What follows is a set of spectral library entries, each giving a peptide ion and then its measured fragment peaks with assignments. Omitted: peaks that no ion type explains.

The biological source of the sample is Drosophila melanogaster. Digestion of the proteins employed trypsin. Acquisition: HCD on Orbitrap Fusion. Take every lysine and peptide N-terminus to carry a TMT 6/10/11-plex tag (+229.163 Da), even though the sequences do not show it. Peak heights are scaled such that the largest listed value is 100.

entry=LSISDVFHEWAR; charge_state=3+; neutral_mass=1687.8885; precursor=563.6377
MZ                    RelativeIntensity [%] annotation
=================================================================
120.081               34                    imm(F)
158.092               4                     y1-NH3
159.092               2                     imm(W)
173.128               3                     int(SI-CO)
175.119               18                    y1
201.123               1                     int(SI)
203.066               2                     int(SD)
229.129               5                     y2-NH3
230.170               21                    intact tag
239.114               4                     int(HE-CO)
246.156               4                     y2
249.098               2                     int(HE-H2O)
257.139               3                     int(FH-CO)
258.123               1                     int(WA)
267.108               9                     int(HE)
285.134               8                     int(FH)
288.134               2                     int(EW-CO)
298.118               3                     int(EW-H2O)
315.259               5                     a1
316.129               2                     int(EW)
343.254               14                    b1
349.671               23                    y5 2+
384.203               1                     int(VFH)
402.290               2                     a2
412.275               3                     b2-H2O
414.177               6                     int(FHE)
415.208               3                     y3-NH3
423.206               4                     y6 2+
430.286               29                    b2
432.235               25                    y3
435.176               1                     int(HEW-H2O)
453.187               2                     int(HEW)
515.375               5                     a3
524.224               2                     int(HEWA)
525.359               3                     b3-H2O
543.267               4                     y4-H2O
543.371               11                    b3
544.250               2                     y4-NH3
561.277               41                    y4
612.391               6                     b4-H2O
629.336               2                     b9 2+
630.402               8                     b4
681.308               4                     y5-NH3
698.336               37                    y5
727.418               4                     b5-H2O
745.429               100                   b5
816.501               4                     a6
844.497               20                    b6
845.405               19                    y6
944.473               4                     y7
963.570               3                     a7
964.572               3                     a7 M+1
991.565               10                    b7
992.569               10                    b7 M+1
1059.501              2                     y8
1146.529              3                     y9
Match confidence: confident, 99%

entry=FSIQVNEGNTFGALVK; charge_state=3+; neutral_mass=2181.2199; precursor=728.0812
MZ                    RelativeIntensity [%] annotation
=================================================================
120.081               37                    imm(F)
172.072               3                     int(GN)
198.087               5                     int(NT-H2O)
205.097               6                     int(FG)
214.118               6                     int(VN)
216.098               12                    int(NT)
221.128               7                     int(TF-CO)
226.082               5                     int(NE-H2O)
230.170               43                    intact tag
231.113               3                     int(TF-H2O)
242.150               4                     int(IQ)
244.092               11                    int(NE)
249.123               3                     int(TF)
255.108               7                     int(GNT-H2O)
273.119               7                     int(GNT)
276.134               7                     int(FGA)
283.103               5                     int(NEG-H2O)
288.134               2                     int(TFG-H2O)
301.114               4                     int(NEG)
306.144               4                     int(TFG)
343.160               2                     int(VNE)
349.243               4                     a1
376.275               97                    y1
377.238               12                    b1
402.161               2                     int(EGNT)
436.275               3                     a2
446.260               4                     b2-H2O
464.270               32                    b2
475.344               86                    y2
549.359               9                     a3
559.344               5                     b3-H2O
577.354               48                    b3
588.428               46                    y3
659.465               19                    y4
677.417               11                    a4
705.413               100                   b4
716.486               72                    y5
776.487               7                     a5
804.481               49                    b5
863.555               22                    y6
890.531               3                     a6
918.524               27                    b6
964.603               5                     y7
1019.572              5                     a7
1047.566              18                    b7
1087.561              3                     b8-NH3
1104.587              11                    b8
1105.591              12                    b8 M+1
1218.631              7                     b9
1219.631              8                     b9 M+1
1301.672              3                     b10-H2O
1302.667              4                     b10-H2O M+1
Match confidence: confident, 99%

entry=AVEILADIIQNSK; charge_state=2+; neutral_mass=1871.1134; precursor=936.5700
MZ                    RelativeIntensity [%] annotation
=================================================================
230.170               100                   intact tag
273.212               22                    a1
300.155               4                     int(LAD)
301.207               46                    b1
372.280               12                    a2
376.275               47                    y1
400.274               37                    b2
463.307               27                    y2
501.323               13                    a3
529.317               95                    b3
577.349               32                    y3
614.406               12                    a4
642.402               57                    b4
688.381               11                    y4-NH3
705.407               37                    y4
755.485               40                    b5
818.492               25                    y5
826.523               15                    b6
928.054               9                     parent-NH3 2+
931.575               29                    y6
941.550               80                    b7
1026.642              3                     a8
1046.602              15                    y7
1054.633              17                    b8
1100.608              3                     y8-NH3
1117.636              22                    y8
1167.716              16                    b9
1230.721              20                    y9
1295.774              4                     b10
1343.811              5                     y10
1472.850              4                     y11
Match confidence: probable, 90%

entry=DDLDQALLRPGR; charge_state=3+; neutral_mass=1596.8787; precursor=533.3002
MZ                    RelativeIntensity [%] annotation
=================================================================
155.082               4                     int(PG)
158.092               3                     y1-NH3
172.108               6                     int(QA-CO)
175.119               20                    y1
200.103               3                     int(QA)
201.123               5                     int(DL-CO)
229.118               3                     int(DL)
230.170               40                    intact tag
244.093               6                     int(DQ)
299.693               3                     y5 2+
311.182               6                     y3-H2O
312.166               19                    y3-NH3
329.193               50                    y3
345.197               10                    b1
356.235               3                     y6 2+
391.753               4                     y7 2+
447.268               12                    y8-NH3 2+
455.783               69                    y8 2+
460.224               59                    b2
468.268               19                    y4-NH3
485.294               4                     y4
513.296               5                     y9 2+
527.297               3                     parent-H2O 3+
545.312               3                     a3
569.838               22                    y10 2+
573.308               36                    b3
581.352               39                    y5-NH3
598.379               5                     y5
627.352               18                    y11 2+
635.353               5                     b9 2+
688.335               100                   b4
694.436               27                    y6-NH3
711.462               5                     y6
765.473               20                    y7-NH3
782.500               5                     y7
788.399               4                     a5
816.394               30                    b5
859.436               4                     a6
870.405               3                     b6-NH3
887.431               25                    b6
893.533               6                     y8-NH3
1000.516              6                     b7
1008.559              6                     y9-NH3
Match confidence: confident, 99%

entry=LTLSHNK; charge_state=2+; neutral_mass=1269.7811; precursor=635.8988
MZ                    RelativeIntensity [%] annotation
=================================================================
225.098               2                     int(SH)
230.170               100                   intact tag
252.109               3                     int(HN)
315.259               20                    a1
343.254               27                    b1
357.708               2                     y4 2+
376.275               39                    y1
416.306               4                     a2
426.291               4                     b2-H2O
444.301               29                    b2
464.774               3                     y6 2+
473.291               4                     y2-NH3
490.318               31                    y2
529.390               7                     a3
539.375               4                     b3-H2O
557.385               19                    b3
616.423               4                     a4
626.407               5                     b4-H2O
626.892               7                     parent-H2O 2+
627.376               25                    y3
644.417               25                    b4
696.400               2                     y4-H2O
714.409               31                    y4
753.481               7                     a5
763.466               3                     b5-H2O
781.476               11                    b5
827.493               11                    y5
867.523               2                     a6
895.519               7                     b6
910.529               2                     y6-H2O
928.541               25                    y6
Match confidence: confident, 99%